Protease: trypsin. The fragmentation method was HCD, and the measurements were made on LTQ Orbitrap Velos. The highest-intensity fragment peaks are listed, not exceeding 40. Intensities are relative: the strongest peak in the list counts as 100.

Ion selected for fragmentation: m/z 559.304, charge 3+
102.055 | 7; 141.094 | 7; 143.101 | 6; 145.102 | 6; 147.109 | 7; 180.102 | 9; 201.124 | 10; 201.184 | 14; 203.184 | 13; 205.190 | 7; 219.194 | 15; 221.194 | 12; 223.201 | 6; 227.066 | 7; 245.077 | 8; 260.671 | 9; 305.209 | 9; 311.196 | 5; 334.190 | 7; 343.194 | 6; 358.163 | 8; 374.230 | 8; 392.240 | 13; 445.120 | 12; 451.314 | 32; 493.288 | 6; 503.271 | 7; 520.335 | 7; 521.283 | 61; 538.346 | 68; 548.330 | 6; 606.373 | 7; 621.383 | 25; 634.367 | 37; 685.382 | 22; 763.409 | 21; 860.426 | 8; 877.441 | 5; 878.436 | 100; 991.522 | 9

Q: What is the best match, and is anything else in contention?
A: [iTRAQ8plex]-SELEDIM[Oxidation]SK[iTRAQ8plex] (firm, 99%)

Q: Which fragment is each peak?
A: 451.31 is y1, 538.35 is y2, 685.38 is y3, 343.19 is y3 2+, 392.24 is b1, 521.28 is b2, 634.37 is b3, 763.41 is b4, 878.44 is b5, 991.52 is b6, 520.34 is y2-H2O, 260.67 is y2-H2O 2+, 621.38 is y3-CH4SO, 311.20 is y3-CH4SO 2+, 334.19 is y3-H2O 2+, 503.27 is b2-H2O, 860.43 is b5-H2O, 493.29 is a2, 606.37 is a3, 227.07 is internal-ED-H2O, 245.08 is internal-ED, 358.16 is internal-LED, 102.06 is Imm-E, 305.21 is whole tag

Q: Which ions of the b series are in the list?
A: b1, b2, b3, b4, b5 and b6.

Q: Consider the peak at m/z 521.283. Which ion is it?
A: m/z 521.283 is due to b2, that is, the first 2 residues (SE), charge 1+.

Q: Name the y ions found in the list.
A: y1, y2 and y3.